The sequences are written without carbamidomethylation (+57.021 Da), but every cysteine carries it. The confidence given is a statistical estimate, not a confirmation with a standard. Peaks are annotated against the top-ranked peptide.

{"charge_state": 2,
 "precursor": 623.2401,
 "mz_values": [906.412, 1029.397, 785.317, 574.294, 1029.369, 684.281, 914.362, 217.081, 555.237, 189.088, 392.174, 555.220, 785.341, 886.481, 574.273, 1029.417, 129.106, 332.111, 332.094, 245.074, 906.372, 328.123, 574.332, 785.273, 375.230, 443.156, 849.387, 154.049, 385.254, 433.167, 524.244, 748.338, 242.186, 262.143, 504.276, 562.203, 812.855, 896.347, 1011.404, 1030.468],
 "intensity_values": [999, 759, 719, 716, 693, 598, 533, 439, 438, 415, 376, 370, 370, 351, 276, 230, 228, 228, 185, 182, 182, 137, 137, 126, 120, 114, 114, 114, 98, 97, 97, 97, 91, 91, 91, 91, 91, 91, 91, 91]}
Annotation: y3 = 392.174 | y4 = 555.237 | y5 = 684.281 | y6 = 785.317 | y7 = 914.362 | y8 = 1029.397 | b2 = 217.081 | b3 = 332.111 | b5 = 562.203 | y7-H2O = 896.347 | a2 = 189.088
Assignment: SEDETEYGCR
Estimated confidence: firm
Modified residues: only the fixed ones
Formula: C48H72N14O23S
Monoisotopic mass: 1244.4615 Da
Error: +3.3 ppm
Protein match: Ceramide transfer protein (CERT1, Q9Y5P4)
Protein's organism: Homo sapiens
Order not shown by the fragments: S1-E2, G8-R10

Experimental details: The sample under study is from Homo sapiens. Sample conditions: material: induced pluripotent stem cells; strain: 32R1-P32. Proteins were proteolysed with trypsin. MS/MS acquired on TripleTOF 5600.